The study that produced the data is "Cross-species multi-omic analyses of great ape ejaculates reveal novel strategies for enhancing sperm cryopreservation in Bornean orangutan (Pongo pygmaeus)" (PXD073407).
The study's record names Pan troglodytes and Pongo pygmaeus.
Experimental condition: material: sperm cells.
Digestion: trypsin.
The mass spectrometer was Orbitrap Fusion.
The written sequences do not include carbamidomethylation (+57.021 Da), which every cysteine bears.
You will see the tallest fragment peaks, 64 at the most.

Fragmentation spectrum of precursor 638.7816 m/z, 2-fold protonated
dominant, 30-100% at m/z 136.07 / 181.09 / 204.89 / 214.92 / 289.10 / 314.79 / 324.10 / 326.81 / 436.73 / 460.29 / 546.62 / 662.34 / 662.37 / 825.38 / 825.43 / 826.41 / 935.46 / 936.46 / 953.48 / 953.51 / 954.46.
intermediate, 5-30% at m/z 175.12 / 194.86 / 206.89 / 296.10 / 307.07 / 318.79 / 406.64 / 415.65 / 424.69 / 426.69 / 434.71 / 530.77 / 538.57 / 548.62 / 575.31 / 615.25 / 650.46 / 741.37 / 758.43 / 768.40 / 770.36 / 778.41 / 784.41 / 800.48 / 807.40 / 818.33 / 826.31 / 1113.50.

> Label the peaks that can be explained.
y1 +R at 175.12, y4 +TLA at 460.29, y5 +D at 575.31, y6 +S at 662.34, y8 +QY at 953.48, y9 +C at 1113.50, b2 +YC at 324.10, y7-H2O at 807.40, y8-H2O at 935.46, a2 at 296.10

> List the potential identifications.
  YCQYSDTLAR (confidence 99%)

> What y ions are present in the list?
y1, y4, y5, y6, y8 and y9.